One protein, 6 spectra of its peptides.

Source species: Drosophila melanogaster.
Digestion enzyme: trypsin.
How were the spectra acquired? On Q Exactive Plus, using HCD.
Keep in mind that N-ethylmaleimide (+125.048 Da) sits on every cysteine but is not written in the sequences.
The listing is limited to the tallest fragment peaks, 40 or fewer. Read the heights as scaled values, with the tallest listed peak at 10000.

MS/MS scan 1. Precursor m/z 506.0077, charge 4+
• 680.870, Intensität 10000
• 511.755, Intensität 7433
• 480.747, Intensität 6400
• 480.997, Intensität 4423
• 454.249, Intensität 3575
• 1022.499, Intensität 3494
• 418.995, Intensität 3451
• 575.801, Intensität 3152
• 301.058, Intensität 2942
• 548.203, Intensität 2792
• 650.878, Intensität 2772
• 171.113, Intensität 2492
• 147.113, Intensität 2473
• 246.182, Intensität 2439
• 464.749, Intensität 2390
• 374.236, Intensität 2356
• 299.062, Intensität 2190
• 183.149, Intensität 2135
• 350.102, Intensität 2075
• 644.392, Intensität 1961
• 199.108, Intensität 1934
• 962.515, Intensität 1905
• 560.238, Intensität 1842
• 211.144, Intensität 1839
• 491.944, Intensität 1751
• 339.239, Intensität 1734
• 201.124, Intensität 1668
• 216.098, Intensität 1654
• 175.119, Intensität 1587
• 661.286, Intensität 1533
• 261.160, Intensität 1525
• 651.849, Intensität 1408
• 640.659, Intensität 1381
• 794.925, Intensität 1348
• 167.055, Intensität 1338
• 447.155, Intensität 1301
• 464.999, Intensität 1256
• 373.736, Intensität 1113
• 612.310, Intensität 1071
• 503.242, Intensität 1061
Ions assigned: y1 +K at 147.113 | y5 at 612.310 | y9 at 1022.499 | y9^2 at 511.755 | y10^2 +K at 575.801 | y12^2 +PI at 680.870 | y12^3 at 454.249 | y13^3 +I at 491.944 | y14^2 +D at 794.925 | y17^3 +PSM(+15.99) at 640.659 | y17^4 at 480.747 | b2 +TP at 199.108 | b5 +SM(+15.99)D at 548.203 | b6 +I at 661.286 | y9-NH3^2 at 503.242 | a2 at 171.113 | int. IP-CO at 183.149 | int. IP at 211.144 | int. PIK at 339.239 | int. SM(+15.99)D at 350.102 | int. PSM(+15.99)D at 447.155 | int. PSM(+15.99)DI at 560.238 | y17^4+i at 480.997
Candidate sequences:
1) TPSM(+15.99)DIPIKPGQQHQAEK - 99%

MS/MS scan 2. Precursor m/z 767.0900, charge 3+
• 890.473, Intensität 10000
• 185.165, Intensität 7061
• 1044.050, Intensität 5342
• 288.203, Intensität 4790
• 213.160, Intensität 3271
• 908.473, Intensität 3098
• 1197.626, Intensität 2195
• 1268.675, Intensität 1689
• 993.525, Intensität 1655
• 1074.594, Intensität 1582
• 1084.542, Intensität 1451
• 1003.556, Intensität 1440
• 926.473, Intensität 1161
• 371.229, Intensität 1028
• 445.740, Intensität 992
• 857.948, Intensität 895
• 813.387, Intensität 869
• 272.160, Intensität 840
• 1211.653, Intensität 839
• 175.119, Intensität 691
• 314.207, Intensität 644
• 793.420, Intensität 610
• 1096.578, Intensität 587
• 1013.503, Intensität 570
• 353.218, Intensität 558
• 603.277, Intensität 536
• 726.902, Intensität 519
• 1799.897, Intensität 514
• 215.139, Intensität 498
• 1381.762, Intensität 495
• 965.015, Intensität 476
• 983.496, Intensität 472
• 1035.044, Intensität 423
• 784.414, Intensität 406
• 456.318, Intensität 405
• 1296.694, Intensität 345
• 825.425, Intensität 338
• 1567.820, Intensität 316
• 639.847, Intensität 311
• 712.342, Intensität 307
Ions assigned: y1 +R at 175.119 | y2 +I at 288.203 | y7 at 793.420 | y8 +P at 890.473 | y8^2 at 445.740 | y9 +I at 1003.556 | y10 +A at 1074.594 | y11 +H at 1211.653 | y12 +G at 1268.675 | y13 +L at 1381.762 | y14^2 +A at 726.902 | y15 +D at 1567.820 | y15^2 at 784.414 | y16^2 +F at 857.948 | y17^2 +T at 908.473 | y18^2 +I at 965.015 | y19^2 +G at 993.525 | y20^2 +T at 1044.050 | b2 +VI at 213.160 | b3 +T at 314.207 | b4 +G at 371.229 | b13 at 1296.694 | y20-H2O^2 at 1035.044 | b4-H2O at 353.218 | b13-H2O^2 at 639.847 | a2 at 185.165 | int. IT at 215.139 | int. ITG at 272.160 | int. PGGLYD at 603.277
Candidate sequences:
1) VITGITFDALGHAIPGGLYDIR - 99%

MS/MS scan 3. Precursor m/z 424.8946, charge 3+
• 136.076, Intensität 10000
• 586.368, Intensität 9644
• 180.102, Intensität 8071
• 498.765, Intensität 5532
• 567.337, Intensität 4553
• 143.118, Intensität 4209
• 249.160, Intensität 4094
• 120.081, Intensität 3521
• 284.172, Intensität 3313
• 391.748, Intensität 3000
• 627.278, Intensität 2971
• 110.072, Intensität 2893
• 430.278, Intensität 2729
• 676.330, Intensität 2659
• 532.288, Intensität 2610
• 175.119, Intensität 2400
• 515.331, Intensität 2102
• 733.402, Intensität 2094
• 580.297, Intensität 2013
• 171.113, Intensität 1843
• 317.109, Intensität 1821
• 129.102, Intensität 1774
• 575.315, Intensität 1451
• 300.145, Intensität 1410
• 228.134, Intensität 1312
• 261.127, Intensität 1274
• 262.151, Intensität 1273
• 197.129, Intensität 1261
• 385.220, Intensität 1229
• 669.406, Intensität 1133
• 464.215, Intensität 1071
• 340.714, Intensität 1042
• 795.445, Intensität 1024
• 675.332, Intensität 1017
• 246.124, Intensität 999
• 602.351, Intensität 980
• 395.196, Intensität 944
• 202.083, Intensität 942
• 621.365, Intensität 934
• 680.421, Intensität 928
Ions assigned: y1 +R at 175.119 | y4 +AIA at 430.278 | y5 +H at 567.337 | y5^2 at 284.172 | y6 +I at 680.421 | y6^2 at 340.714 | y7 +D at 795.445 | y9^2 +SN at 498.765 | y10^2 +Y at 580.297 | a2 at 249.160 | int. SND at 317.109 | imm. H at 110.072 | imm. Y at 136.076
Candidate sequences:
1) LYSNDIHAIAR - 99%

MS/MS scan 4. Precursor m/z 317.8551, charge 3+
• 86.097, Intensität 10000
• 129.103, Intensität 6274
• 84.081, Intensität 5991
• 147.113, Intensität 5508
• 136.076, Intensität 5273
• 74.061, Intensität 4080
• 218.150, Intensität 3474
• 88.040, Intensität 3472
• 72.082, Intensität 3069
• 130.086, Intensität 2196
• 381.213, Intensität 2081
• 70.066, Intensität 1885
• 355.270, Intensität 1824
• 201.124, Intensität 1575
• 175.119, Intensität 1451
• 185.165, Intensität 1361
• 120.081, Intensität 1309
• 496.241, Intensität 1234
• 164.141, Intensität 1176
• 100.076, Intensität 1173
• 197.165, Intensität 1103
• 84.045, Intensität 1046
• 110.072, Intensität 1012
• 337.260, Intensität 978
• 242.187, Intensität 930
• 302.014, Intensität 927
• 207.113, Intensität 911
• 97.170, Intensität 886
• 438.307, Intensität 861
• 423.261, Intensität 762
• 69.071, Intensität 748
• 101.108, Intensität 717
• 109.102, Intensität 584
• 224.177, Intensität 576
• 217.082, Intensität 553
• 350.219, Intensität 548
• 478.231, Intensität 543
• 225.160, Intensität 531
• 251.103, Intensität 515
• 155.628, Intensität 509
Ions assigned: y1 +K at 147.113 | y1^2 at 74.061 | y2 +A at 218.150 | y3 +Y at 381.213 | y4 +D at 496.241 | b2 +KL at 242.187 | b3 +I at 355.270 | y1-H2O at 129.103 | y1-NH3 at 130.086 | y2-NH3 at 201.124 | y4-H2O at 478.231 | b2-H2O at 224.177 | b2-NH3 at 225.160 | b3-H2O at 337.260 | b4-H2O at 438.307 | a1 at 101.108 | int. TD at 217.082 | imm. K-NH3 at 84.081 | imm. L/I at 86.097 | imm. D at 88.040 | imm. Y at 136.076
Candidate sequences:
1) KLITDYAK - 99%

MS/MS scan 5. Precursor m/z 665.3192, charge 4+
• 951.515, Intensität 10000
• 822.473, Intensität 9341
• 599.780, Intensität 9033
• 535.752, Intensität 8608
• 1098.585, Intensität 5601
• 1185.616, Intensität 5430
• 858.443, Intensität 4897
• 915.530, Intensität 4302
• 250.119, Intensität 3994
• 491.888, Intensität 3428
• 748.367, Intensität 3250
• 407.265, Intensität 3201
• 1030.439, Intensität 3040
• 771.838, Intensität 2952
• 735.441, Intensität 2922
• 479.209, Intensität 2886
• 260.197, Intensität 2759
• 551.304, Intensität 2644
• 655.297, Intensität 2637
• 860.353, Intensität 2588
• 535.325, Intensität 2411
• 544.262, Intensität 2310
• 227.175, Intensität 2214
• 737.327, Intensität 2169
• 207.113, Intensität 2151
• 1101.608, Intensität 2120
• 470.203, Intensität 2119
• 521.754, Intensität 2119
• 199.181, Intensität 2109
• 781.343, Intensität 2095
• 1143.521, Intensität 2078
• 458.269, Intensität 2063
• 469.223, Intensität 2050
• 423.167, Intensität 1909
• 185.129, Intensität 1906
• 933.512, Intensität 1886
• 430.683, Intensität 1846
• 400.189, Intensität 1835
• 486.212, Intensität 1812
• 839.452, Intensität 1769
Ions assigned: y2 +LK at 260.197 | y3 +F at 407.265 | y4 +Q at 535.325 | y6 +SL at 735.441 | y7 +S at 822.473 | y8 +E at 951.515 | y9 +F at 1098.585 | y10 +S at 1185.616 | b8 at 860.353 | b8^2 at 430.683 | b9^2 +P at 479.209 | b10^2 +L at 535.752 | b11^2 +Q at 599.780 | b11^3 at 400.189 | b13^2 +QM(+15.99) at 737.327 | b13^3 at 491.888 | y8-H2O at 933.512 | b9-H2O^2 at 470.203 | b12-NH3^2 at 655.297 | b14-H2O^2 at 771.838
Candidate sequences:
1) KGM(+15.99)EHSSSPLQQM(+15.99)SFESSLQFLK - 99%

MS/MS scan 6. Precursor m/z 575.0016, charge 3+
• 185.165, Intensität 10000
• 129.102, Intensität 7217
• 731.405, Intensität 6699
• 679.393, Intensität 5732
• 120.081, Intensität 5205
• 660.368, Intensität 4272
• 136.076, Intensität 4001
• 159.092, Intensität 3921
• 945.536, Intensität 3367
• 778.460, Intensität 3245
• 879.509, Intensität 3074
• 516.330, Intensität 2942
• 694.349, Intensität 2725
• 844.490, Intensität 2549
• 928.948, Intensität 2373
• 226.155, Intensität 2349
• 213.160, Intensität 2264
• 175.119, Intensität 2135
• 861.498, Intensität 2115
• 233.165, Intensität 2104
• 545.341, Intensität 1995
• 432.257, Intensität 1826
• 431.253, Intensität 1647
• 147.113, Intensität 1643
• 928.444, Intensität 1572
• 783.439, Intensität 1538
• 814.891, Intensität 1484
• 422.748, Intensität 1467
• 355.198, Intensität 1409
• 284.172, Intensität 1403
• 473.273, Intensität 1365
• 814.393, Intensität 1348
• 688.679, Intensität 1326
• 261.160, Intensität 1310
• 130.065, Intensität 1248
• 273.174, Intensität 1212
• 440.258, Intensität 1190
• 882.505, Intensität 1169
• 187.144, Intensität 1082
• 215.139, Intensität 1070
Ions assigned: y1 +R at 175.119 | y3 +KE at 432.257 | y4 +I at 545.341 | y4^2 at 273.174 | y5 +D at 660.368 | y6 +A at 731.405 | y7 +L at 844.490 | y7^2 at 422.748 | y8 +T at 945.536 | y8^2 at 473.273 | b4 at 516.330 | b5 +Y at 679.393 | b6 +V at 778.460 | b7 +T at 879.509 | b7^2 at 440.258 | b7-H2O at 861.498 | b7-H2O^2 at 431.253 | int. LV-CO at 185.165 | int. TL-CO at 187.144 | int. LV at 213.160 | int. TL at 215.139 | imm. F at 120.081 | imm. Y at 136.076
Candidate sequences:
1) RLVFYVTLADIKER - 99%

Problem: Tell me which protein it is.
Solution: DNA-directed RNA polymerase I subunit RPA1 (RpI1, P91875).